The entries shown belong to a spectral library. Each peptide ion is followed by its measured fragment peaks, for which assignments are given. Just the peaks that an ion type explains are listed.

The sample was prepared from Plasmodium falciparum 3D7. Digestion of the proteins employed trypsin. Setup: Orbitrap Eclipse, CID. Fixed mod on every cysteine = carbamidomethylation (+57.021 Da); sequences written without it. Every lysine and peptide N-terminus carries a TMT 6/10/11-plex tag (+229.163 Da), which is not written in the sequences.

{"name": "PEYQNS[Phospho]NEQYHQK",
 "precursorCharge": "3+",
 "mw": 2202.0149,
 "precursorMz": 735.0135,
 "mz_array": [230.170,321.200,376.276,402.732,456.266,458.251,487.308,504.335,522.277,588.304,619.329,641.394,747.388,801.363,801.864,804.457,825.398,825.899,861.431,865.392,930.448,1173.537,1301.597,1464.660,1465.661],
 "intensity_array": [1305,2661,7045,1703,2811,2050,2253,10000,1220,2198,1758,9019,2751,2144,3663,3260,1236,1571,2331,2371,2836,2128,1639,1712,2527],
 "annotation": ["tag ion","y3²⁺","y1","y4²⁺","b2","y5-NH3²⁺","y2-NH3","y2","y6-H2O²⁺","y7²⁺","b3","y3","b4","b11-H3PO4²⁺","b11-H3PO4²⁺+i","y4","y11-H3PO4²⁺","y11-H3PO4²⁺+i","b5","b12-H3PO4²⁺","b6-H3PO4","b8-H3PO4","b9-H3PO4","b10-H3PO4","b10-H3PO4+i"]}
Match confidence: confident